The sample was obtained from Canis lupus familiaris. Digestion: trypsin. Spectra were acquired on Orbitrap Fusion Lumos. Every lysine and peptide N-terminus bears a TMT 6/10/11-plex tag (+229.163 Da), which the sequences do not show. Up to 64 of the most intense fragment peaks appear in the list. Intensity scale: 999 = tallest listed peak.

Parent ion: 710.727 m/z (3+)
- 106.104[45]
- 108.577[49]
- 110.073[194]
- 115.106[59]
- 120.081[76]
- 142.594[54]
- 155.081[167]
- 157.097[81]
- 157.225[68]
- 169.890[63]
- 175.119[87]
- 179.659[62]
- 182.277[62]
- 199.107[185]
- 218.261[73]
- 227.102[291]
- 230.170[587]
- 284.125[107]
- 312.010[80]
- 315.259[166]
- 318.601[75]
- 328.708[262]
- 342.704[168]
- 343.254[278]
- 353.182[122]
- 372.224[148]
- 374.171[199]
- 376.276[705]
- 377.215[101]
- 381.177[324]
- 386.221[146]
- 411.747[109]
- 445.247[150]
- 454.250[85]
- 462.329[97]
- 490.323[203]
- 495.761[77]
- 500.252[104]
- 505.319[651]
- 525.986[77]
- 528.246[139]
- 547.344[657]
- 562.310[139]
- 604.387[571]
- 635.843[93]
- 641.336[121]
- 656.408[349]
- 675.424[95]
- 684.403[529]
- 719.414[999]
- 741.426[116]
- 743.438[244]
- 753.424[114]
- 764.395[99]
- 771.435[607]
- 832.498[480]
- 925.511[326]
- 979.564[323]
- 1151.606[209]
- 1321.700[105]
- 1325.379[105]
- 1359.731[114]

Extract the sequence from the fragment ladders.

For precursor m/z 710.727 and charge 3+: neutral mass 2129.159 Da.

In the y series, reading runs from the C-terminus and begins at water plus a proton (19.018):
y1 376.276: +357.258 = K(+229.16)
y2 505.319: +129.043 = E
y3 604.387: +99.068 = V
y4 719.414: +115.027 = D
y5 832.498: +113.084 = L/I
y6 979.564: +147.066 = F
y 1359.731: +380.167 = an unread stretch
Spacing between the final y ion and MH+: 770.44 = an unread stretch

From the N-terminus, the b series, with one proton (1.007) as its origin:
b1 343.254: +342.247 = L/I with the terminal +229.16
b2 490.323: +147.069 = F
b3 547.344: +57.021 = G
b4 684.403: +137.059 = H
b5 771.435: +87.032 = S
b7 925.511: +154.076 = possibly G + P
b9 1151.606: +226.095 = possibly E + P

Combined: LFGHS[154.076][226.095]FLDVEK. These steps give only the mass of each gap. Read L as L or I.

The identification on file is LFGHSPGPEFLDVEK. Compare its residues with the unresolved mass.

PG weighs 154.074, for the gap of 154.076.
PE weighs 226.095, for the gap of 226.095.
The whole peptide comes to 2129.156 Da, against 2129.159 measured.

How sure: confident
Fragment matches: y1+ +K = 376.276, y2+ +E = 505.319, y3+ +V = 604.387, y4+ +D = 719.414, y5+ +L = 832.498, y6+ +F = 979.564, y10+ = 1359.731, b1+ +L = 343.254, b2+ +F = 490.323, b3+ +G = 547.344, b4+ +H = 684.403, b4++ = 342.704, b5+ +S = 771.435, b5++ = 386.221, b7+ +PG = 925.511, b9+ +PE = 1151.606, b5-H2O+ = 753.424, b5-H2O++ = 377.215, b7-H2O++ = 454.250, a1+ = 315.259, a2+ = 462.329, a4+ = 656.408, a5+ = 743.438, int PG = 155.081, int PE-CO = 199.107, int PE = 227.102, int GPE = 284.125, int PEF = 374.171, int PGPE = 381.177, int PGPEF = 528.246, immonium H = 110.073, immonium F = 120.081, whole tag = 230.170